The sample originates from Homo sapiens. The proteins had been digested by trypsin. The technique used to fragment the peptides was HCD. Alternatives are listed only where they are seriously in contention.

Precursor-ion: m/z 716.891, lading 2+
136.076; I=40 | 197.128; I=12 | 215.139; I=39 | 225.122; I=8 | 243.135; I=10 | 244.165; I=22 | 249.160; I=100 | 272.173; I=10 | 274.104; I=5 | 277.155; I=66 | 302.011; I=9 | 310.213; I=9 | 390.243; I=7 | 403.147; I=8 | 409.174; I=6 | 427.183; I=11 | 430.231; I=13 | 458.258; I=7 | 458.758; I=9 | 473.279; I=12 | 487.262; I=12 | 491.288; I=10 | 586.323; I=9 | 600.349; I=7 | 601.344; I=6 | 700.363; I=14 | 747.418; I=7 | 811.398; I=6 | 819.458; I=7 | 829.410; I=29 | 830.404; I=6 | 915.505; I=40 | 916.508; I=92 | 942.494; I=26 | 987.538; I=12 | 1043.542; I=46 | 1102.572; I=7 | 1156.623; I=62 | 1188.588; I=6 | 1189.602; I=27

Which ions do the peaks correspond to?
imm(Y) (136.076), int LT-H2O (197.128), int LT (215.139), y2 (244.165), a2 (249.160), b2 (277.155), b3 (390.243), y4 (430.231), b4-H2O (473.279), b4 (491.288), y6 (586.323), y7 (700.363), y8-H2O (811.398), y8 (829.410), y9 (942.494), y10 (1043.542), y11 (1156.623), b11 (1189.602)

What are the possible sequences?
YILTIENGVGEPK, probability 0.99
Looks chimeric with: ELSDAPAFISQPR (2+), giving b2 (243.135), y2 (272.173), y4 (487.262), y5 (600.349), y6 (747.418), y8 (915.505)